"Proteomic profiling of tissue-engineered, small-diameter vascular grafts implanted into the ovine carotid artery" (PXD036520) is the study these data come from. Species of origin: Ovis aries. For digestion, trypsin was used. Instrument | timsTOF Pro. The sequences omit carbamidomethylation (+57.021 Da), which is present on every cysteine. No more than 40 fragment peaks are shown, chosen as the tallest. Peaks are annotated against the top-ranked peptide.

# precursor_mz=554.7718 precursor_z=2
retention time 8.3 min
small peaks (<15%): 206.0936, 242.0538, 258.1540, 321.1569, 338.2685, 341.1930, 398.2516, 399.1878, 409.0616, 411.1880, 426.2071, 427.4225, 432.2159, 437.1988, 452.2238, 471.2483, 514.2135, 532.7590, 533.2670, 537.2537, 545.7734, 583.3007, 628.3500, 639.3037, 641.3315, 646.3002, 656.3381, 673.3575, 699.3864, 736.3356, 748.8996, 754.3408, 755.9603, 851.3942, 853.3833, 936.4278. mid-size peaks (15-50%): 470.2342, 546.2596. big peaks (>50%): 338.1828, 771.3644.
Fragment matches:
* 338.1828 = y2 +YR
* 639.3037 = y5 +SVD
* 754.3408 = y6 +D
* 851.3942 = y7 +P
* 258.1540 = b2 +RT
* 470.2342 = b4 +PD
* 656.3381 = b6 +SV
* 771.3644 = b7 +D
* 321.1569 = y2-NH3
* 736.3356 = y6-H2O
* 452.2238 = b4-H2O
* 545.7734 = prec-H2O(2+)
* 546.2596 = prec-NH3(2+)
* 399.1878 = internal PDSV
* 514.2135 = internal PDSVD
Possible sequences:
- RTPDSVDYR (very high)
Formula: C46H73N15O17
Matched intensity: 72%
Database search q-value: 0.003
Termini: one end was not made by the enzyme